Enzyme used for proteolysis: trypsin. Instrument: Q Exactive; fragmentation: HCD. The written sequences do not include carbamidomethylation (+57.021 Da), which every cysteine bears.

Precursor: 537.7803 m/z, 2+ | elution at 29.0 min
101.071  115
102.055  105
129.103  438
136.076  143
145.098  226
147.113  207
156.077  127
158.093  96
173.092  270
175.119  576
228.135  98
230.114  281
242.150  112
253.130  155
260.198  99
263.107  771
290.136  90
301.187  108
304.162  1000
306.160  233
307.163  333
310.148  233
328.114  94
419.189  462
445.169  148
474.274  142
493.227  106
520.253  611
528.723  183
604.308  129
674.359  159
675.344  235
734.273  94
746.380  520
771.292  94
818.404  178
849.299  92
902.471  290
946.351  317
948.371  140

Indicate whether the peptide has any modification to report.
None to report.

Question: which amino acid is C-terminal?
Arginine (R).

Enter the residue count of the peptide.
It has 11 residues.

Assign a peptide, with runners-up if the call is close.
TAGVAAAQTER (99%)

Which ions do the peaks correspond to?
ion	m/z
y1+	175.119
y2+	304.162
y5+	604.308
y6+	675.344
y7+	746.380
y9+	902.471
b2+	173.092
b3+	230.114
y1-NH3+	158.093
a2+	145.098
int(AGV)	228.135
int(VAA)	242.150
imm Q	101.071
imm E	102.055

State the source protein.
Aspartyl aminopeptidase (DNPEP, A0A8V0ZCX8, Gallus gallus), residues 307 to 317 (other genes whose proteins hold it: 1).

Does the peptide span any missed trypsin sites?
None.

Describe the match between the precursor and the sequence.
The error is -0.5 ppm relative to the theoretical m/z of 537.7805.